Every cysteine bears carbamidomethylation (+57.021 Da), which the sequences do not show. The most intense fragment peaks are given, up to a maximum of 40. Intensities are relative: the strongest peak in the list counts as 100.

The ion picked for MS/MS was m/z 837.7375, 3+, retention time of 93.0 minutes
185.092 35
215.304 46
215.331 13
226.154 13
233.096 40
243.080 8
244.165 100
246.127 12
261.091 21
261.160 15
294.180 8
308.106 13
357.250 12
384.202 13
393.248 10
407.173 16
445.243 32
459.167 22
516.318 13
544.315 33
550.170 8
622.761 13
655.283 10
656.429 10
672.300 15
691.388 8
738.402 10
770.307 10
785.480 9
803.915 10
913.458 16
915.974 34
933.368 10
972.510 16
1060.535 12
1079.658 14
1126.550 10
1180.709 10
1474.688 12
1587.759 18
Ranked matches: {"EMFCIPQHYEDYLESVLIPK": "high, 90%"}
Modifications: only the fixed ones; Formula: C115H171N25O34S2; Mass error: +1.8 ppm; Explained intensity: 41%; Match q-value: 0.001; Observed mass: 2510.191 Da
What each peak is: y2-H2O 226.154 | a2 233.096 | b2-H2O 243.080 | y2 244.165 | b2 261.091 | y3 357.250 | y7^2 393.248 | b4-H2O 550.170 | internal PQHYE 655.283 | y6 656.429 | internal PQHYED 770.307 | y7 785.480 | y15^2 915.974 | y16^2 972.510

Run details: Enzyme: trypsin. Peptides were fragmented with HCD and the spectra were recorded on Q Exactive HF-X.